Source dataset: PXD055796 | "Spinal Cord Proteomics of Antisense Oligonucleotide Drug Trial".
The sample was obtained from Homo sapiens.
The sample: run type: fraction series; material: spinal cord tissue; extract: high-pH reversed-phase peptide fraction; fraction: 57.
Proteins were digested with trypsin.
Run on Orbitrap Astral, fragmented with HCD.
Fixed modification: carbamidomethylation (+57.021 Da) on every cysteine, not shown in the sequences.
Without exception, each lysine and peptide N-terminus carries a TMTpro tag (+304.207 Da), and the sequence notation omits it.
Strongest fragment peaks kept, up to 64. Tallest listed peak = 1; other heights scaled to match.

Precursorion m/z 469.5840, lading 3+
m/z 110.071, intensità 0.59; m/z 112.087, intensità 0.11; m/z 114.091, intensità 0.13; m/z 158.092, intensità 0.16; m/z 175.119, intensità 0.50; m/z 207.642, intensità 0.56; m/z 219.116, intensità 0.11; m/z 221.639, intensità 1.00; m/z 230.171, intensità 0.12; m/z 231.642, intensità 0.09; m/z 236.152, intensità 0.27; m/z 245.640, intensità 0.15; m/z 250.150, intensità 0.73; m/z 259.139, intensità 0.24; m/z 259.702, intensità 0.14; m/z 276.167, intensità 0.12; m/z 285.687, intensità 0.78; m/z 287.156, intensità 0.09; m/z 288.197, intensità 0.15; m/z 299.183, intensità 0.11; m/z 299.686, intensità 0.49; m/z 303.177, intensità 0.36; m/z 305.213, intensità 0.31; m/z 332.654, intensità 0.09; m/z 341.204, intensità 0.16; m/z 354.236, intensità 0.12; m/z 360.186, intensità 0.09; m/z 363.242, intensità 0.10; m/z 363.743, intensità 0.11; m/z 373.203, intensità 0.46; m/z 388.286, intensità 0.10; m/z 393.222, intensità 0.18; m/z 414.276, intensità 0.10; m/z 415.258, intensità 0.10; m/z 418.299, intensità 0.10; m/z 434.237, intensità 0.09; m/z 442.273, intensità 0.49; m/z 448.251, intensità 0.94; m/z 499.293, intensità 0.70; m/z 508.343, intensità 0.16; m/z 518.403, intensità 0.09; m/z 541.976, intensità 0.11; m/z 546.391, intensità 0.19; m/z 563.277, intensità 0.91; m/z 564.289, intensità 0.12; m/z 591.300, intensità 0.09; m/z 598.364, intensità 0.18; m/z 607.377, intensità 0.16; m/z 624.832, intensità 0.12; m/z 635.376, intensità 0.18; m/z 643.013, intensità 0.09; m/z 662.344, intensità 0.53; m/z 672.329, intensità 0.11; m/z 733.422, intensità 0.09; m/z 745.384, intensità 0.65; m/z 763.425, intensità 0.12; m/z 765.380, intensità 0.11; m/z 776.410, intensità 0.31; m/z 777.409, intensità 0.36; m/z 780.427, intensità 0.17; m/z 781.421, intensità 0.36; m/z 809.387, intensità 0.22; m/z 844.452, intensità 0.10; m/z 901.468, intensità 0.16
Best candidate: HGVM[Oxidation]VDATTR (prob. 0.99)
Mods: oxidation on M4
Formula: C52[13C]7H100N16[15N]2O19S
Explained intensity: 58%
Backbone bonds with an ion: 8 of 9
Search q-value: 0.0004
Protein match: Ankyrin-1 (ANK1, P16157)
Residues: 690-699
Neutral mass: 1405.730 Da
Residues whose order the peaks leave open: A7-T8
Labelled peaks:
110.07 H immonium
112.09 R-NH3 immonium
158.09 y_1-NH3
175.12 y_1
221.64 b_1(2+)
250.15 b_2(2+)
259.14 y_2-NH3
276.17 y_2
299.69 b_3(2+)
305.21 whole tag
360.19 y_3-NH3
373.20 b_4(2+)
414.28 a_1
442.27 b_1
448.25 y_4
499.29 b_2
563.28 y_5
598.36 b_3
662.34 y_6
745.38 y_7-CH4SO
809.39 y_7
844.45 y_8-CH4SO
901.47 y_9-CH4SO